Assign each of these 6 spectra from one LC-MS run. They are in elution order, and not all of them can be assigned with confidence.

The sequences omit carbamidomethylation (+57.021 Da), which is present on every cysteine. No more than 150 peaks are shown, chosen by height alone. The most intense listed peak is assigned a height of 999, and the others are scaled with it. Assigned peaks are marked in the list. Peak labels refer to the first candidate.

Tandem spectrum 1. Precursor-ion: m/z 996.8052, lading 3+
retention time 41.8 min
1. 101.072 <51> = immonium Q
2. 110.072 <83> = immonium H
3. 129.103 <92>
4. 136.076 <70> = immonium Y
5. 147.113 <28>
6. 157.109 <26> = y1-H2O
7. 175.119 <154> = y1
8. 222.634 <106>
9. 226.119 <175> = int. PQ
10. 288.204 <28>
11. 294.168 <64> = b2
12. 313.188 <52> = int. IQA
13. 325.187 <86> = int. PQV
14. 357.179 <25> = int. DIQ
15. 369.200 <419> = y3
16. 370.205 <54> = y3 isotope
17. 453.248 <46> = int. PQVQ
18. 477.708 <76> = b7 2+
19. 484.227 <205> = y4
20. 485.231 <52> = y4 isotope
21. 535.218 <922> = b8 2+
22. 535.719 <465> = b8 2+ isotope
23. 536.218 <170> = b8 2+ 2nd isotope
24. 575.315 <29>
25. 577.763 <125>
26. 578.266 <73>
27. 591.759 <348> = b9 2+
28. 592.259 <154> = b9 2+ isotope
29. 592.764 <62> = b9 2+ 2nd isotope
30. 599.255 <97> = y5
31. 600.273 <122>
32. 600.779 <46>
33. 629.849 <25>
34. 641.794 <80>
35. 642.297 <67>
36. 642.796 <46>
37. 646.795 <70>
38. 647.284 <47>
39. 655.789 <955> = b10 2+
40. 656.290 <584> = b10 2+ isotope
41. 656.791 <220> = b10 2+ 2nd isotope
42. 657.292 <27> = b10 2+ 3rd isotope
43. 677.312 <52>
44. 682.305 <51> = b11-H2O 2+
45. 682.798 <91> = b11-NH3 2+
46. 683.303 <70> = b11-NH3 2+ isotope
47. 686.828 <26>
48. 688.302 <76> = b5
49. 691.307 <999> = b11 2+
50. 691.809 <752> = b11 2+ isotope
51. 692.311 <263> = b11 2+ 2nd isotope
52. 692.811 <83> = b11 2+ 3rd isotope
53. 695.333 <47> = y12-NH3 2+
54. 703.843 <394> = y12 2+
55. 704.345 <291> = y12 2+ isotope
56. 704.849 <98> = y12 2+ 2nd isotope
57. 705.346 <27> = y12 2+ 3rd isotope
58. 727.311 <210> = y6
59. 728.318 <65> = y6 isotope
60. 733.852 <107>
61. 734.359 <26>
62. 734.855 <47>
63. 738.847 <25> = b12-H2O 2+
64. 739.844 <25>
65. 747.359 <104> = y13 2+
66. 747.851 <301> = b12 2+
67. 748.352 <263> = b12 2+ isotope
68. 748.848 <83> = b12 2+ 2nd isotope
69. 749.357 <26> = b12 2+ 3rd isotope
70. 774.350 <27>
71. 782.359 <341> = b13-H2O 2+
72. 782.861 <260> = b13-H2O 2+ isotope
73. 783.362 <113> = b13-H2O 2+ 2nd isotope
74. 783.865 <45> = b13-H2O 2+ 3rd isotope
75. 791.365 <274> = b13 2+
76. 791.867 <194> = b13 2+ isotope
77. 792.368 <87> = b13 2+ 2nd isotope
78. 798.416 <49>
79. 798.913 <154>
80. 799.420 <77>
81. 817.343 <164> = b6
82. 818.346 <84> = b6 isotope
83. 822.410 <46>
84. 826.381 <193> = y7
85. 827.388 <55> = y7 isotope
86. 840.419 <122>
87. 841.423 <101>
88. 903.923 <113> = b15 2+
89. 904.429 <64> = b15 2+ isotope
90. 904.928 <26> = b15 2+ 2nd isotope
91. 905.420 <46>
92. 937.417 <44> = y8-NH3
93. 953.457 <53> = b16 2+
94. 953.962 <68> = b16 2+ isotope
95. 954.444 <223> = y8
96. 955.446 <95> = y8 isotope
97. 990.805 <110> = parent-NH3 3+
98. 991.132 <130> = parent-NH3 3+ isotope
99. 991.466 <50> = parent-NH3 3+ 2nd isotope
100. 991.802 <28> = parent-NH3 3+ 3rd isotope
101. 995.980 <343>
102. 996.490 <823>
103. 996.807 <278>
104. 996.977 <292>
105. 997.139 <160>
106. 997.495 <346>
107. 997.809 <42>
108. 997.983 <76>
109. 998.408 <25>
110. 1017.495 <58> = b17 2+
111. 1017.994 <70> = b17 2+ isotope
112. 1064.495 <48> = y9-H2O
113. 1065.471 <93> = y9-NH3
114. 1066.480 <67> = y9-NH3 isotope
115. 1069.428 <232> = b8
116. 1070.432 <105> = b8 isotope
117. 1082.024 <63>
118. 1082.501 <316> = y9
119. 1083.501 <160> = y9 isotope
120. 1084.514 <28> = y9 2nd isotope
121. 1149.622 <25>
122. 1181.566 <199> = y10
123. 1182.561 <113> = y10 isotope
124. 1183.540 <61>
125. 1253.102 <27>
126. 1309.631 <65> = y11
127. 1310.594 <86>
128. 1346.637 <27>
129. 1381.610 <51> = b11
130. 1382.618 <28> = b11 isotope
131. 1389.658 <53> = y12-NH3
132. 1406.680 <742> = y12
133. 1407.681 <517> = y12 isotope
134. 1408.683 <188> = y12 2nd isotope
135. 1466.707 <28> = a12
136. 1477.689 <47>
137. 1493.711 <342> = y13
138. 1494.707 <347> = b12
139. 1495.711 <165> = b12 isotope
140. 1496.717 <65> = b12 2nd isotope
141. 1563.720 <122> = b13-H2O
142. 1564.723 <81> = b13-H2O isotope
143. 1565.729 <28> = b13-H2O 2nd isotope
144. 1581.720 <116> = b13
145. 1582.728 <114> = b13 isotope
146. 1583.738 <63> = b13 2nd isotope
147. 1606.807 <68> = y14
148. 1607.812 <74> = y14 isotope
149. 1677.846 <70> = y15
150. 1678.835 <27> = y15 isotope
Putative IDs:
- RHCAYEHDIQALSPQVQQVQDDGHR picked at isotope +1: high, 90%
Modifications: only the fixed ones | Chemical formula: C124H191N43O42S | Order taken from the database: R1-H2, C3-Y5, G23-H24

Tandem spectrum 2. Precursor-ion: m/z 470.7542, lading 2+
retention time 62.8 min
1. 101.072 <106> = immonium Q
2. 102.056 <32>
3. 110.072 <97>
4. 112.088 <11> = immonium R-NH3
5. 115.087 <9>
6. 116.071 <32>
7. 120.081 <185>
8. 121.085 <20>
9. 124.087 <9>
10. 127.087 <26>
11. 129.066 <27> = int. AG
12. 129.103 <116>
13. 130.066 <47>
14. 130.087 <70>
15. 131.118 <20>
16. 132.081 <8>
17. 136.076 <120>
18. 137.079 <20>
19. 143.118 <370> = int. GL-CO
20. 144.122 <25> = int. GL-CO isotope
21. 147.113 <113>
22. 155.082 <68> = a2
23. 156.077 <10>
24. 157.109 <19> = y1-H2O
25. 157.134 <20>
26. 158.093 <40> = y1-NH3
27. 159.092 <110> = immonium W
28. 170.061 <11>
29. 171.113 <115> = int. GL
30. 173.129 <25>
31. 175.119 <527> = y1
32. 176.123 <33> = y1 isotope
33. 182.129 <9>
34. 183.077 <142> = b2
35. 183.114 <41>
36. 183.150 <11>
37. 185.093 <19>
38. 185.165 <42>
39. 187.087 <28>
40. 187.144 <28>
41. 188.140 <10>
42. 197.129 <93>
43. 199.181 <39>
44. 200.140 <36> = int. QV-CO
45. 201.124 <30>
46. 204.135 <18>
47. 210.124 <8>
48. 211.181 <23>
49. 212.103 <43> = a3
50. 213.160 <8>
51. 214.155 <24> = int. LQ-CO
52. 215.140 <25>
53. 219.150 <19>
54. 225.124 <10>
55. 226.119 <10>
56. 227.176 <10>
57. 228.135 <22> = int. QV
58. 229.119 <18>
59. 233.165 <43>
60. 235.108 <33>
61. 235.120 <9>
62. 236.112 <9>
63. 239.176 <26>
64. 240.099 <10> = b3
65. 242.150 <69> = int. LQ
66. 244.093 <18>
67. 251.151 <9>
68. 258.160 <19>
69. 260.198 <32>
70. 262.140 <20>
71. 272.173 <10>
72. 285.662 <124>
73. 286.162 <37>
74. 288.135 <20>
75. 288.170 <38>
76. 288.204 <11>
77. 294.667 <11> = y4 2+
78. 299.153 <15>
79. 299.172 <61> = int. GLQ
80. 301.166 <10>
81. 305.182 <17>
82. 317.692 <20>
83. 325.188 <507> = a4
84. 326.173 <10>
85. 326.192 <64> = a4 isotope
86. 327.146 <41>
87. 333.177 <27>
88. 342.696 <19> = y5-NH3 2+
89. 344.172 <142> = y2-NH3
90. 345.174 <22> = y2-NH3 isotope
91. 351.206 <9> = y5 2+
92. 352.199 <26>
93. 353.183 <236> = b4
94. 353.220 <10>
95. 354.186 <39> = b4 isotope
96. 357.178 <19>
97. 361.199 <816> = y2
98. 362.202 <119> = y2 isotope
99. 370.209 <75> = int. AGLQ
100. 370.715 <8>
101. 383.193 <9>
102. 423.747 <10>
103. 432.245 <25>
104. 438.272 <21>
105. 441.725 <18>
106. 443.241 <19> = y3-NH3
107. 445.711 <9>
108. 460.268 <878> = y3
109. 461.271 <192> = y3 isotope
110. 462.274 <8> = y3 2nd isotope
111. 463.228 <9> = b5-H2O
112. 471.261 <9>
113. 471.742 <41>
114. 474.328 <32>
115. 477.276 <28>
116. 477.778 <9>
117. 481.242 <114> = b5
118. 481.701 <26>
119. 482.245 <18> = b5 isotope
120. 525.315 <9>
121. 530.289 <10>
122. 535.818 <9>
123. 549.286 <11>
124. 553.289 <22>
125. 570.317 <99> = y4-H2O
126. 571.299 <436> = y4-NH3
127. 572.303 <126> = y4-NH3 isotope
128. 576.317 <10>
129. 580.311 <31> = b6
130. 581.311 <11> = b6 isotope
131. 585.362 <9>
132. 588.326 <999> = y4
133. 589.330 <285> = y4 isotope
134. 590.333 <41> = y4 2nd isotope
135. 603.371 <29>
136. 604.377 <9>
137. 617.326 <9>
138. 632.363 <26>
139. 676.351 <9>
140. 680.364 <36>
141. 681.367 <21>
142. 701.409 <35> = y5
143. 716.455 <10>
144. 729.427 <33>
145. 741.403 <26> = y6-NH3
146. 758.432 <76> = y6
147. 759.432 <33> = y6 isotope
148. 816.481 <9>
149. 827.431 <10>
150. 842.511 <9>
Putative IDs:
- [Gln->pyro-Glu]-QAGLQVWR: very high, 99%
Modifications: cyclisation to pyroglutamate on the N-terminus | Chemical formula: C43H65N13O11 | Order taken from the database: Q1-A2

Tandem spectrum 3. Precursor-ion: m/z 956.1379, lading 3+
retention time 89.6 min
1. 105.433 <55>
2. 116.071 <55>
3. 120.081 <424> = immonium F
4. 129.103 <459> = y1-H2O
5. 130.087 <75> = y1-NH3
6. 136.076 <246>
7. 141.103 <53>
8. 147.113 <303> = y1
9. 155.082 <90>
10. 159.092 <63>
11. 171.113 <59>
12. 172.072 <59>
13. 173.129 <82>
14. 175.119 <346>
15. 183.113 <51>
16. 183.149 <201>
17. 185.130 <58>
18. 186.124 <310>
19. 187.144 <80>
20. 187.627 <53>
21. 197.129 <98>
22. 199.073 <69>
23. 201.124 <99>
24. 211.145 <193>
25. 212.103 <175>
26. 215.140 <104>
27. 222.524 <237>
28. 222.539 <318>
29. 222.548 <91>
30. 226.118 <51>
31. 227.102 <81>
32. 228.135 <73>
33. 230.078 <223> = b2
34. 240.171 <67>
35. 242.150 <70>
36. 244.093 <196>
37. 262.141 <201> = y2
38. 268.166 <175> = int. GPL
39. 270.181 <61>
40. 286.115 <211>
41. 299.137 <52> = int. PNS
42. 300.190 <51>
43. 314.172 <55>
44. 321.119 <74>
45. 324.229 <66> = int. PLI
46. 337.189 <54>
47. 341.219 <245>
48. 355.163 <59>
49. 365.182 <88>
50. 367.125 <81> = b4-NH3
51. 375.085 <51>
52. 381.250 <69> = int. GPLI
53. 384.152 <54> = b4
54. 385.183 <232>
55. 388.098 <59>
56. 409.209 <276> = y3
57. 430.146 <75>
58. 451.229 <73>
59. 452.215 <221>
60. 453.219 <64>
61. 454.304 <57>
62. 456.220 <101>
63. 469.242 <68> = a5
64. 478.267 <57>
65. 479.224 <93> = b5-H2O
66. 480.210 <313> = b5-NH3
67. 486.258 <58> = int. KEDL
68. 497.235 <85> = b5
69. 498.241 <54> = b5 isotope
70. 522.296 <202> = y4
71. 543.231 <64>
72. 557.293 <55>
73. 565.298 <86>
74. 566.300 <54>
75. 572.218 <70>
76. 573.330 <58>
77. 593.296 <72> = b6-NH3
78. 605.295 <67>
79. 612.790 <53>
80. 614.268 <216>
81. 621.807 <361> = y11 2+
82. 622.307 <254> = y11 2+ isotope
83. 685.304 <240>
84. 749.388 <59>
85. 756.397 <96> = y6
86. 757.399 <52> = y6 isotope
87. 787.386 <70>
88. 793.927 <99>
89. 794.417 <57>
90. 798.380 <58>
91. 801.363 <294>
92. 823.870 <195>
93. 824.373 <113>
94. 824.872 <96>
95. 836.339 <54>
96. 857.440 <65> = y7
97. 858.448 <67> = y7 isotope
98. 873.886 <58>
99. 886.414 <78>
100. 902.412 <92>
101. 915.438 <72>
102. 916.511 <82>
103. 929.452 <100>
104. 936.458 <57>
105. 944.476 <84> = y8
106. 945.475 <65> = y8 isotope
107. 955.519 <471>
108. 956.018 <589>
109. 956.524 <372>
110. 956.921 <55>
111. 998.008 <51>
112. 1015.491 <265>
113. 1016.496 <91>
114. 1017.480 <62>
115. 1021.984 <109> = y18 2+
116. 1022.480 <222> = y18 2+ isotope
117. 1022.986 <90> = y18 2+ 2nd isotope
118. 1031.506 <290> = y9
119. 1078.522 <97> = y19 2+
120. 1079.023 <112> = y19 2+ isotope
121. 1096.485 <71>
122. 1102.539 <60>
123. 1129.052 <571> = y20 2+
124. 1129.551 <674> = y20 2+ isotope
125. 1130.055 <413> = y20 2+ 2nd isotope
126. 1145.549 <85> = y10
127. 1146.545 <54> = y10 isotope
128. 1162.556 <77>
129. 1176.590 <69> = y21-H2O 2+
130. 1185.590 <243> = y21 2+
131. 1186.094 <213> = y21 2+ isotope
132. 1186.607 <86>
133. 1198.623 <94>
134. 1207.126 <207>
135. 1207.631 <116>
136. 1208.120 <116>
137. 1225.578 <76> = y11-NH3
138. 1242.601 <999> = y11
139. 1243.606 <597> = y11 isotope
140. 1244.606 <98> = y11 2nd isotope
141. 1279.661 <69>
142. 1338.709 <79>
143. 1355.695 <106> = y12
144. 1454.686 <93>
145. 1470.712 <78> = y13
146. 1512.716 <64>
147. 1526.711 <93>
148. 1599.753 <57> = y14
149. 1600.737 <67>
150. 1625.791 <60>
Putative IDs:
- DNGPLITLADEKEDLPNSSTSFLFDK: very high, 99%
Modifications: none | Chemical formula: C126H196N30O46 | Order taken from the database: D1-N2, G3-P4, A9-K12, S21-F22

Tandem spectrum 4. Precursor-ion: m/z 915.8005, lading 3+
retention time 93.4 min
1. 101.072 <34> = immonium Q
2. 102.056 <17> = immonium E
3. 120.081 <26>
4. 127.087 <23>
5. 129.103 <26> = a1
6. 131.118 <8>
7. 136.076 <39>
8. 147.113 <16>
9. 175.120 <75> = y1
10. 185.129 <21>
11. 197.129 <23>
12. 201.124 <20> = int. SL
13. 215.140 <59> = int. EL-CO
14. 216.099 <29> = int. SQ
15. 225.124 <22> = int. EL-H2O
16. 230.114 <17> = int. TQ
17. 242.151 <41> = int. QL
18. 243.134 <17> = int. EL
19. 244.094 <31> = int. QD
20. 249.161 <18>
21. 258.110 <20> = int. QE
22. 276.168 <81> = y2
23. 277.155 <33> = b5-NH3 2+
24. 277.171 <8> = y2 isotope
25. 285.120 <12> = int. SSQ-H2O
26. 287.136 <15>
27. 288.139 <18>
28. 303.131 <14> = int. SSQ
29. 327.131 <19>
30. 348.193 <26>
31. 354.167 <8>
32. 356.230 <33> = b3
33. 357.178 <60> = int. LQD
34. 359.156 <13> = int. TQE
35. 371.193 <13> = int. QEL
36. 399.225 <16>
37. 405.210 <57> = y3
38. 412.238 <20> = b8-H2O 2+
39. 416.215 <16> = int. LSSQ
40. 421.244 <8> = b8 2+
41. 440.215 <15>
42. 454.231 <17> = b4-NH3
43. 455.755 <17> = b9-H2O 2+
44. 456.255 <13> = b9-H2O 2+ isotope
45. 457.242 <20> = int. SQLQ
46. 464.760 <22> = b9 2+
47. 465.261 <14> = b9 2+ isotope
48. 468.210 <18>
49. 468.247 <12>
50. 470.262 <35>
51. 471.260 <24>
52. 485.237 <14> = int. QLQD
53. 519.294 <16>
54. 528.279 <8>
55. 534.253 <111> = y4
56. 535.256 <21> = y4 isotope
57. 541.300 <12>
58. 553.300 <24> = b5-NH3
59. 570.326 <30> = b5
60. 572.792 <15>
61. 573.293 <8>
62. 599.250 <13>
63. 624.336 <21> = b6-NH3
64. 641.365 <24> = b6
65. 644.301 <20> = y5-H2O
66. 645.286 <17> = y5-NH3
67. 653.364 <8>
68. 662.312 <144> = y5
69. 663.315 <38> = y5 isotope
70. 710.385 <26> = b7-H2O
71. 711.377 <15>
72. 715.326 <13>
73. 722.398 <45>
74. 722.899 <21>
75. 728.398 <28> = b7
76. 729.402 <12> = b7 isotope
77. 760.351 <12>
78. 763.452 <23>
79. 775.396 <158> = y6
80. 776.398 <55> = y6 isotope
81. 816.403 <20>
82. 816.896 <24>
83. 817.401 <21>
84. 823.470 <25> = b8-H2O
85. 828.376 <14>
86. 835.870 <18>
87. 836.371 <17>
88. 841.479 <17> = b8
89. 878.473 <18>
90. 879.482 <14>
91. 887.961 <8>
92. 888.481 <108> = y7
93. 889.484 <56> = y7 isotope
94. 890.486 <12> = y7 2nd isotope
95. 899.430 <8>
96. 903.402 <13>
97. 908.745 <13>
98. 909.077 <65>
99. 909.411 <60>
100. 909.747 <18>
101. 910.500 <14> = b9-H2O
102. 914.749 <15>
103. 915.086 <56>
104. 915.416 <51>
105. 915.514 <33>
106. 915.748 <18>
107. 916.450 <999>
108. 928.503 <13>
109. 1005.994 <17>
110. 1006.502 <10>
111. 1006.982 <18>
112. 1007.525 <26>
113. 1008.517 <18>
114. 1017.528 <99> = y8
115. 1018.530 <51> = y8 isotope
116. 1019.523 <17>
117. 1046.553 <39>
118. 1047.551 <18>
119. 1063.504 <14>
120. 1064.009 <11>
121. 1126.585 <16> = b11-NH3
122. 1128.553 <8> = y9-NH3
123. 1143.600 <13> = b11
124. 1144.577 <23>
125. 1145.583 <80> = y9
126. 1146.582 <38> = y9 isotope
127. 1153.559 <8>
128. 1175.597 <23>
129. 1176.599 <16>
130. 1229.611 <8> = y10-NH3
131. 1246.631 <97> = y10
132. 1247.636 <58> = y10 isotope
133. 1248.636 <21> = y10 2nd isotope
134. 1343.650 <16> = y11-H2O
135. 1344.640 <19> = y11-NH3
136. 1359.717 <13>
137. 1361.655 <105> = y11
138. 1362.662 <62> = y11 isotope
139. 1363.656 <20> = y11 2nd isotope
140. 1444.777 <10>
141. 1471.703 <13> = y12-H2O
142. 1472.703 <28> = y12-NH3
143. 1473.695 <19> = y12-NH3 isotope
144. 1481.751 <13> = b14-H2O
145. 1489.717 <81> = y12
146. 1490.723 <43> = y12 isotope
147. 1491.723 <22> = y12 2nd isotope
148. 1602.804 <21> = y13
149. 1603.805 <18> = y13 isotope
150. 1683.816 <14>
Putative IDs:
- [Carbamyl]-LAKDVASLSSQLQDTQELLQEETR: moderate, 75%
- LAK[Carbamyl]DVASLSSQLQDTQELLQEETR: very low, 20%
The doubt is over which residue is modified.

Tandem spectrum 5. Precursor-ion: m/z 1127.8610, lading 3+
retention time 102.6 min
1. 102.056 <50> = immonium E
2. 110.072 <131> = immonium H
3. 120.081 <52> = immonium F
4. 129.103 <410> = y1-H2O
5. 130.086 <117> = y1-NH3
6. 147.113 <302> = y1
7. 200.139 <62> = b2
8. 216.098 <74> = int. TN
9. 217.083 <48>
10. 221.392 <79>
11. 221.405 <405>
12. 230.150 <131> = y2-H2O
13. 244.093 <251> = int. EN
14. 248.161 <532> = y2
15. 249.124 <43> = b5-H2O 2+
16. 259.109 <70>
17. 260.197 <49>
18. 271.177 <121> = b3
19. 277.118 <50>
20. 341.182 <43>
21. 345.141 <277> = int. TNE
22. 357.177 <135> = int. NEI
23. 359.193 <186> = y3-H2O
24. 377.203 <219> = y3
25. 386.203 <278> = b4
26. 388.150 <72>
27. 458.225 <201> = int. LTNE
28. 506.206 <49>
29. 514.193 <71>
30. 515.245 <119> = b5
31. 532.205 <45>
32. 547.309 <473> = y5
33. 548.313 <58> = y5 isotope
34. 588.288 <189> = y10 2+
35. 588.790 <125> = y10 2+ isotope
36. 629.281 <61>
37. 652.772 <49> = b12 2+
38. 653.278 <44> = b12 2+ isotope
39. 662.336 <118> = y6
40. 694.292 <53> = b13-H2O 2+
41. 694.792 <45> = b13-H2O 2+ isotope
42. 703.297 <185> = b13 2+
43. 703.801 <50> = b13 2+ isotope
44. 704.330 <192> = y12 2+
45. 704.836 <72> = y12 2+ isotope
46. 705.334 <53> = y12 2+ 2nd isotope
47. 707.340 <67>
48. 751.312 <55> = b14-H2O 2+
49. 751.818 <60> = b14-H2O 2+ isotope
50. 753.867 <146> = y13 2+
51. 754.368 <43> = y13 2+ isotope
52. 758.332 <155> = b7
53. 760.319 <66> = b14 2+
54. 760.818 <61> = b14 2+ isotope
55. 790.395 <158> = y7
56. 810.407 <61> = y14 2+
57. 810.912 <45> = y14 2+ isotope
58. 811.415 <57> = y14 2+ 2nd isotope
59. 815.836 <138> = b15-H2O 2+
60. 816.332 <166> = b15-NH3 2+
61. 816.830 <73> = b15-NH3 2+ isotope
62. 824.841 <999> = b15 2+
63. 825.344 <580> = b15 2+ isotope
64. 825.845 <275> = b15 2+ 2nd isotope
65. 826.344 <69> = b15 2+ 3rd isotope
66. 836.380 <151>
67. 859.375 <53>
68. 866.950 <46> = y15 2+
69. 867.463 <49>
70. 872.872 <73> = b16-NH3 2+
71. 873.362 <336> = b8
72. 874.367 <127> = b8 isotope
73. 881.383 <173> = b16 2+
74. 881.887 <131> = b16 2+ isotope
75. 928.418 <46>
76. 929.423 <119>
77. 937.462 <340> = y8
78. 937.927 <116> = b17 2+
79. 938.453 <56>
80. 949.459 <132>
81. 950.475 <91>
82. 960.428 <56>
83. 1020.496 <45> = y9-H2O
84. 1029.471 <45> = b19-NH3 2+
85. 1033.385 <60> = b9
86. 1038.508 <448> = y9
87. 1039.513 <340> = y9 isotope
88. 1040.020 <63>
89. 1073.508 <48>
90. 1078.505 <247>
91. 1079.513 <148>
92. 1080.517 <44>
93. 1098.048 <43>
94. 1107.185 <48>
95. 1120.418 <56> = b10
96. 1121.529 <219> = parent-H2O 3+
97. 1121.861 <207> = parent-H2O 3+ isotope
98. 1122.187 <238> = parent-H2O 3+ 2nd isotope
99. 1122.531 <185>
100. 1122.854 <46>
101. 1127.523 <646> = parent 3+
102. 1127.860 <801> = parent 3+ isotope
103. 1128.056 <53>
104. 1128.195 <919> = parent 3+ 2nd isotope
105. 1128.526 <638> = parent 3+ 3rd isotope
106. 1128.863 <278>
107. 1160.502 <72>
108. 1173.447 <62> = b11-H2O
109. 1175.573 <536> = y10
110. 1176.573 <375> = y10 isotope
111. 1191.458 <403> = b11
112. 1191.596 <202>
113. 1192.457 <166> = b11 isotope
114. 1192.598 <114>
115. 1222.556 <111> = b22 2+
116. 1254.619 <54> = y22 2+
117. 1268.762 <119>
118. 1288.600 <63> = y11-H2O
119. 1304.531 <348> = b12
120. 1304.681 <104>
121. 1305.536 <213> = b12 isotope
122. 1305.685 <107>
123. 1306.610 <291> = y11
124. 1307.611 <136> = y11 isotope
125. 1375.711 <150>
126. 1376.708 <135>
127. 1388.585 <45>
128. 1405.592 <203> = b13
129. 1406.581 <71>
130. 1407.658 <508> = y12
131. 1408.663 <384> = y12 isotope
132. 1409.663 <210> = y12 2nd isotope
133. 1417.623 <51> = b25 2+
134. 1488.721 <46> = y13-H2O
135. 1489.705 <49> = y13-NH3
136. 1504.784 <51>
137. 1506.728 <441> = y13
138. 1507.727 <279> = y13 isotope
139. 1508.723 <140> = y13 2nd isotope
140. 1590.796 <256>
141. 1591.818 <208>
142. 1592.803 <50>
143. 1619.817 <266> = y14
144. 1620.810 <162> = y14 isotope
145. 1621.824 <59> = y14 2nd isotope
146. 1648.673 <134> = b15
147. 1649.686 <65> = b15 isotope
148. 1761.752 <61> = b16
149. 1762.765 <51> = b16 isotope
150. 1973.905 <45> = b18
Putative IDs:
- KAADENEDCSALTNEIIVTMHTFQDGLETK picked at isotope +1: high, 90%
Modifications: only the fixed ones | Chemical formula: C141H226N38O54S2 | Order taken from the database: K1-A2, N6-E7, G26-L27

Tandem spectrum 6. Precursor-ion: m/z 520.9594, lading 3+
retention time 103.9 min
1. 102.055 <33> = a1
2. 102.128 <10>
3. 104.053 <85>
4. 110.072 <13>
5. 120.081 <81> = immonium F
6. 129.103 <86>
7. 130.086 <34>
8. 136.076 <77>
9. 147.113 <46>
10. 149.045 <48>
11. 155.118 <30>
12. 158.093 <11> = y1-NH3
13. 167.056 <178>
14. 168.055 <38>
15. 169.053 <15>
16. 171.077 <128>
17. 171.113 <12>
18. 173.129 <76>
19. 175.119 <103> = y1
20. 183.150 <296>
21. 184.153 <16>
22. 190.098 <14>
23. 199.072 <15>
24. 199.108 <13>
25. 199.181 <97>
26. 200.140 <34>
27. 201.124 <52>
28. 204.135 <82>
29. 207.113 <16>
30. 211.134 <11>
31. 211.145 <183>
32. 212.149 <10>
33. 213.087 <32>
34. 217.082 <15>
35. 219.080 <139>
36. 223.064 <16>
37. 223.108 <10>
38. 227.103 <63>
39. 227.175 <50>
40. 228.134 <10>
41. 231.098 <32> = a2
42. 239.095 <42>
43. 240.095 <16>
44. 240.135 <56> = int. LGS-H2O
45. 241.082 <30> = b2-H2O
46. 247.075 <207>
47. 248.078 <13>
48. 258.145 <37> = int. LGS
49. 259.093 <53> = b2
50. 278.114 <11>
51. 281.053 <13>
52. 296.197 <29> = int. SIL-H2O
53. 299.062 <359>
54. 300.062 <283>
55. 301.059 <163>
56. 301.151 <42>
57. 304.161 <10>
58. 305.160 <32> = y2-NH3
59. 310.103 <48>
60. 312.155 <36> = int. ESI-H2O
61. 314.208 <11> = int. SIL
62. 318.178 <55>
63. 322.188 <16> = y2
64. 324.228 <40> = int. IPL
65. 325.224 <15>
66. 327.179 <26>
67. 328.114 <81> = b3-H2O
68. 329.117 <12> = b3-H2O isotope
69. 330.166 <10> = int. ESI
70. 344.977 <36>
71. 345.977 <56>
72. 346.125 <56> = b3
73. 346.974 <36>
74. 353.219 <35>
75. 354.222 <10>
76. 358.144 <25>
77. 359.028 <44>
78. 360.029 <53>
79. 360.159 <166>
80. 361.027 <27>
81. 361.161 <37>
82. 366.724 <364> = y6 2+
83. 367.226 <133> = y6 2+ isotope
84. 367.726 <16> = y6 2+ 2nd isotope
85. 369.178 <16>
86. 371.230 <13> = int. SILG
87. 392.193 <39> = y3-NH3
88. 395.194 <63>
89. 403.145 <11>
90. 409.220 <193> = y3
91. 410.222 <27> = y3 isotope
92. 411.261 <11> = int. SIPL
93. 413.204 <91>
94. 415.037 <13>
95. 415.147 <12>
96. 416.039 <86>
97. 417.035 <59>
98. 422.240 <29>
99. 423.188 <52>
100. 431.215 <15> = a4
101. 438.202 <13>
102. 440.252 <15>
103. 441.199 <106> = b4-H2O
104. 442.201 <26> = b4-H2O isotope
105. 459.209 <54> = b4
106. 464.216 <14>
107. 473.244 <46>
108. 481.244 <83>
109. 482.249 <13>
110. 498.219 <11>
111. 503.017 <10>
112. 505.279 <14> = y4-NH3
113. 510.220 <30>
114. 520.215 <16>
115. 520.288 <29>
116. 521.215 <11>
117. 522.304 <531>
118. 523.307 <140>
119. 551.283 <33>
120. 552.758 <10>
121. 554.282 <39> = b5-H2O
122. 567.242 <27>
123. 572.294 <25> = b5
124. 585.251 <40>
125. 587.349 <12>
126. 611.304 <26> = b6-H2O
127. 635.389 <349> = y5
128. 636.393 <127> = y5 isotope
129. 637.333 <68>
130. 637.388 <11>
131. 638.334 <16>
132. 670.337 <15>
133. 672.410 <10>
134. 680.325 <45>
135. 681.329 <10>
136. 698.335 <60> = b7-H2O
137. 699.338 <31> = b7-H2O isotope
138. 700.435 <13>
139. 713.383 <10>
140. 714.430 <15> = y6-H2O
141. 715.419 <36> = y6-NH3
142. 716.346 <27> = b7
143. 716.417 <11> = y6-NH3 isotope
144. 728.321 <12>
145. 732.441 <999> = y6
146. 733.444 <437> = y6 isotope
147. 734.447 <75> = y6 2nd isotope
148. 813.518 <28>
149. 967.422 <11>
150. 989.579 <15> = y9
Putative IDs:
- EESILGSIPLLSFR: very high, 99%
Modifications: none | Chemical formula: C71H117N17O22 | Order taken from the database: G6-S7

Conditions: The sample material stems from Homo sapiens. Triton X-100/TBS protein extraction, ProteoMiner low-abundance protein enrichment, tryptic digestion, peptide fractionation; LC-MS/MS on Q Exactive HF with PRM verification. Experimental condition: material: kidney tissue; method: LC-MS/MS, Q Exactive HF. Cleavage enzyme: trypsin. The fragmentation method was HCD.